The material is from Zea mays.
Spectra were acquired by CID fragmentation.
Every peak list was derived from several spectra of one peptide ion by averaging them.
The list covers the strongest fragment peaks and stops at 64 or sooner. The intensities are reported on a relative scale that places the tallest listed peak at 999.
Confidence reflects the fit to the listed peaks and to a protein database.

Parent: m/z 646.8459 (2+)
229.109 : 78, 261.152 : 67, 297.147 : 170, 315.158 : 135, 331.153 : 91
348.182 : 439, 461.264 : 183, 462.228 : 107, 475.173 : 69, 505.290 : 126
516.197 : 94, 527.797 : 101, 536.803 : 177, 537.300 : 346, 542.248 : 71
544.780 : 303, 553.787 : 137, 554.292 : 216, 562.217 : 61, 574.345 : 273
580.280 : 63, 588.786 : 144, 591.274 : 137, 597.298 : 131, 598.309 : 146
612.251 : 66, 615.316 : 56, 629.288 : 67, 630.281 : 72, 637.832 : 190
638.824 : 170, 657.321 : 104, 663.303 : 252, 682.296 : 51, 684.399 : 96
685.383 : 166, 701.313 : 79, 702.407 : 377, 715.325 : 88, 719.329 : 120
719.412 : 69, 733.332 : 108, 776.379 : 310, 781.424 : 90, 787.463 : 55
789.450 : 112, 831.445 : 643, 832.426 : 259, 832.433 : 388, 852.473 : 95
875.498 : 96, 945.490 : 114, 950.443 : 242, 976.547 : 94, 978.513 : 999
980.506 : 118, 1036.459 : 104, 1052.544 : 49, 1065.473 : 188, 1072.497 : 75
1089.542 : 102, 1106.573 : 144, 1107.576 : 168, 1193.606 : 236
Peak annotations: 261.152 [y2]; 348.182 [y3]; 461.264 [y4]; 574.345 [y5]; 702.407 [y6]; 831.445 [y7]; 978.513 [y8]; 1106.573 [y9]; 553.787 [y9++]; 1193.606 [y10]; 597.298 [y10++]; 315.158 [b3]; 462.228 [b4]; 591.274 [b5]; 719.329 [b6]; 832.426 [b7]; 945.490 [b8]; 331.153 [y3-NH3]; 684.399 [y6-H2O]; 685.383 [y6-NH3]; 1089.542 [y9-NH3]; 544.780 [y9-H2O++]; 588.786 [y10-NH3++]; 297.147 [b3-H2O]; 701.313 [b6-H2O]; 637.832 [precursor-H2O++]; 1107.576 [y9 iso1]
Interpretation: VSQFEQLISNK
Confidence: 0.99
Modifications: none
Formula: C57H93N15O19
Bond coverage: 9 of 10